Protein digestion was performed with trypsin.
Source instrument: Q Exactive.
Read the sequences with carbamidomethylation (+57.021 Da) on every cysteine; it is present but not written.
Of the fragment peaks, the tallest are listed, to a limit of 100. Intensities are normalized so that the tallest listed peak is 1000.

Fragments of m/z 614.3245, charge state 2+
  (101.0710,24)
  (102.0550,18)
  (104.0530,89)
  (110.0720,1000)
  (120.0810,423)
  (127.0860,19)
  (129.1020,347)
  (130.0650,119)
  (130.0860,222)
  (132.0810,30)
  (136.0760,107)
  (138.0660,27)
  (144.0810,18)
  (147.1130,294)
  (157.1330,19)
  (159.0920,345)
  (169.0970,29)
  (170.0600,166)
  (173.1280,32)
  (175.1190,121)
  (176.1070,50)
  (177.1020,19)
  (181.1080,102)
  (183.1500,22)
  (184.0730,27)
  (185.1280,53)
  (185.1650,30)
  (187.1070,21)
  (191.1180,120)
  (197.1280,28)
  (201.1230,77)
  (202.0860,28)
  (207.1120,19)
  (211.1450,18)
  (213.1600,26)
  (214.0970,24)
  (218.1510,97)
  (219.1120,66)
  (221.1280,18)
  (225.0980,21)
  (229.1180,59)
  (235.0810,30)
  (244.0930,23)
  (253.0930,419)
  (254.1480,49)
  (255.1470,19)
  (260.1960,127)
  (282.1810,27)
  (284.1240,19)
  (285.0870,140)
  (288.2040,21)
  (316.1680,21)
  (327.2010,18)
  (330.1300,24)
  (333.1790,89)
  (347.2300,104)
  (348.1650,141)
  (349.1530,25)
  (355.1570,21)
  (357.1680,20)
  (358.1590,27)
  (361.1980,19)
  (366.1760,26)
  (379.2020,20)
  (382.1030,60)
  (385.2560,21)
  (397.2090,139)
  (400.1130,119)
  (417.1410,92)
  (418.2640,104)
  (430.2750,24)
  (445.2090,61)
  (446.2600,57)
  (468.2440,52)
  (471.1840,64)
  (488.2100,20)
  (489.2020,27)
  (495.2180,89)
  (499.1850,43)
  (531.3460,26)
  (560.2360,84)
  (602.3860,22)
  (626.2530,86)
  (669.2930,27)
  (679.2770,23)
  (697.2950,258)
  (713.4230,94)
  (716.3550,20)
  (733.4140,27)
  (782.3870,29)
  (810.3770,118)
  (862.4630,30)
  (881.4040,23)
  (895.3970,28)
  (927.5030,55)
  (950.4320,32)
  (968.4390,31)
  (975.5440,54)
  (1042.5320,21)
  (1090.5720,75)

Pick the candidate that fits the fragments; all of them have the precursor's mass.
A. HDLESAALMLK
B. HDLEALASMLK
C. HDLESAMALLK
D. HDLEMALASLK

D.

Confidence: 0.99
Fragment ions: 102.0550 = imm(E) | 104.0530 = imm(M) | 110.0720 = imm(H) | 129.1020 = y1-H2O | 130.0860 = y1-NH3 | 147.1130 = y1 | 157.1330 = int. AL-CO | 173.1280 = int. SL-CO | 185.1280 = int. AL | 201.1230 = int. SL | 225.0980 = a2 | 229.1180 = int. DL | 235.0810 = b2-H2O | 253.0930 = b2 | 260.1960 = y2 | 316.1680 = int. MAL | 347.2300 = y3 | 348.1650 = b3-H2O | 349.1530 = b6²⁺ | 358.1590 = int. DLE | 366.1760 = b3 | 418.2640 = y4 | 445.2090 = int. LEMA | 489.2020 = int. DLEM | 495.2180 = b4 | 531.3460 = y5 | 602.3860 = y6 | 626.2530 = b5 | 679.2770 = b6-H2O | 697.2950 = b6 | 733.4140 = y7 | 782.3870 = a7 | 810.3770 = b7 | 862.4630 = y8 | 881.4040 = b8 | 950.4320 = b9-H2O | 968.4390 = b9 | 975.5440 = y9 | 1090.5720 = y10